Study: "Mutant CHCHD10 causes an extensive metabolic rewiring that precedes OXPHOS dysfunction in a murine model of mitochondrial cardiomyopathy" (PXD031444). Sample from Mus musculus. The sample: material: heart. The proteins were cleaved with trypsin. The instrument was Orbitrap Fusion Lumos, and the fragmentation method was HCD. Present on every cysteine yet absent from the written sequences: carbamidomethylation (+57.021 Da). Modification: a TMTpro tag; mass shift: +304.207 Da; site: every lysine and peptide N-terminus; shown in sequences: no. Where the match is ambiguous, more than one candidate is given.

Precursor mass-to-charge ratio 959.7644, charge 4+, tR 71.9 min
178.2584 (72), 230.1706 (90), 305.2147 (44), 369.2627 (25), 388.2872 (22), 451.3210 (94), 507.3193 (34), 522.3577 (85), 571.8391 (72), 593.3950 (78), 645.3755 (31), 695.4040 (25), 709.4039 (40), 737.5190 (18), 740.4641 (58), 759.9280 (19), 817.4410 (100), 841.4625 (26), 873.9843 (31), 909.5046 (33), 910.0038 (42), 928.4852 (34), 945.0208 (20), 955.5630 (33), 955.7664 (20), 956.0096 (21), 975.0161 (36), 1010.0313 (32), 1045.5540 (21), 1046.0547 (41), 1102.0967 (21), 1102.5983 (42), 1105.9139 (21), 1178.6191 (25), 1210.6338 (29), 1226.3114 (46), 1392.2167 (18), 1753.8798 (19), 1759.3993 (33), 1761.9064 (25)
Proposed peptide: KFEEFQTDLAAHEERVNEVSQFAAK, almost certain
Calculated mass: 3835.0362 Da; Precursor error: -2.0 ppm; Matched intensity: 66%; Source protein: Spectrin alpha chain, non-erythrocytic 1 (Sptan1, P16546); Position in protein: 190-214; Organism: Mus musculus; Observed mass: 3835.028 Da
Marked peaks: y1 (451.3210), y2 (522.3577), y3 (593.3950), y4 (740.4641), y6 (955.5630), y12++ (841.4625), y15++ (1010.0313), y16++ (1045.5540), y17++ (1102.0967), b1 (737.5190), b1++ (369.2627), b3++ (507.3193), b4++ (571.8391), b5++ (645.3755), b6++ (709.4039), b7++ (759.9280), b8++ (817.4410), b9++ (873.9843), b10++ (909.5046), b11++ (945.0208), intact tag (305.2147), b10++ 13C (910.0038), y16++ 13C (1046.0547), y17++ 13C (1102.5983)